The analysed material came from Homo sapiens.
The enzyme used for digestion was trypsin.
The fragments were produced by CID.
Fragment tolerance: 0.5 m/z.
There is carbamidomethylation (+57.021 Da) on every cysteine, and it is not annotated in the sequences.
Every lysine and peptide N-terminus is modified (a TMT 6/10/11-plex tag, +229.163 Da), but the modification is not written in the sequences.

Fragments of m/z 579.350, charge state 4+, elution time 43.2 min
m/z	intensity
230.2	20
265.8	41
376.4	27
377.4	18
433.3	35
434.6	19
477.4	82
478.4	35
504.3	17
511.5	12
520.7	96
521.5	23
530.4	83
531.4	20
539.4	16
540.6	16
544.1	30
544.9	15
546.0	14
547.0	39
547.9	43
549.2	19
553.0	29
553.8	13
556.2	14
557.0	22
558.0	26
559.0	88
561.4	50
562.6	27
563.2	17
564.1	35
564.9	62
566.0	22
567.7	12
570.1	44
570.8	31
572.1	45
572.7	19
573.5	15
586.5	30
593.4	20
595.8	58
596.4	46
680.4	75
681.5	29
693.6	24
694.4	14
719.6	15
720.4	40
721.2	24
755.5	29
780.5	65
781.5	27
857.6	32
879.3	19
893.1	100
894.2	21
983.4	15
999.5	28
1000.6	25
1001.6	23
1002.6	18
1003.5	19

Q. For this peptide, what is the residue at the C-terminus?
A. It is lysine (K).

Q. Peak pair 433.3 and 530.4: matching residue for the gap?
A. Taking the difference yields 97.1, in agreement with proline (P), residue mass 97.1.

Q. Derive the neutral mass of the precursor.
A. 2313.371 Da = 4 × (m/z − 1.00728).

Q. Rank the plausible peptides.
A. KEVKEEEPGAPGK
ID confidence: 99%
Also possible: none close

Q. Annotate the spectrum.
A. y3++ = 265.8; y1+ = 376.4; y2+ = 433.3; b7+++ = 520.7; y3+ = 530.4; y3+ isotope = 531.4; y9++ or b9+++ = 572.1; b10+++ = 595.8; y6+ = 755.5; b7++ = 780.5; b9++ = 857.6; b10++ = 893.1

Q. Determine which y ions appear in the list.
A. y1, y2, y3 and y6.

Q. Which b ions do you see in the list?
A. b7, b9 and b10.